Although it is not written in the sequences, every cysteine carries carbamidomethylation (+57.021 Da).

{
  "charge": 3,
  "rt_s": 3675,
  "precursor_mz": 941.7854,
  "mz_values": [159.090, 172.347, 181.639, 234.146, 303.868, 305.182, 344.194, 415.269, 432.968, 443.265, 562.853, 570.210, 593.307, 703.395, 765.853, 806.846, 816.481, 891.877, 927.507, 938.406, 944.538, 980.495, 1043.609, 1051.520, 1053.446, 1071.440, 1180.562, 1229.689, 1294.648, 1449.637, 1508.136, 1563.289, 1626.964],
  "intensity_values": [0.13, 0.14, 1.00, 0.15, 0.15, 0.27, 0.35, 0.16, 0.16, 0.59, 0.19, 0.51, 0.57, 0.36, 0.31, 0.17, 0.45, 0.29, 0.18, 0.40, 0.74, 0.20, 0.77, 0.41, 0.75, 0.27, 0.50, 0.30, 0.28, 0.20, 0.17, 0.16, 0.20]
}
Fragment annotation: 593.307 y4+, 1051.520 y9+, 1180.562 y10+ +E, 344.194 b3+ +VPF, 443.265 b4+ +V, 415.269 a4+, 159.090 imm. W
Best match: VPFVPISGWNGDNM(+15.99)IEATTNAPWYK
Estimated probability: 0.90
Mods: oxidation on M14
Formula: C130H187N31O38S
Intensity explained: 24%
Source protein: Elongation factor 1-alpha (TEF1, P02994)
Residues: 186-210
Species: Saccharomyces cerevisiae
Residues whose order the peaks leave open: V1-F3, P5-I15, A17-A21, P22-K25

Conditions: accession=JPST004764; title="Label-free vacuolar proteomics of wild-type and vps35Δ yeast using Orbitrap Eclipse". Species of origin: Saccharomyces cerevisiae. Sample conditions: strain: BY4741; material: isolated vacuoles; genotype: wild type; time: stationary phase. enzyme=trypsin. Which instrument and fragmentation? Orbitrap Eclipse and HCD.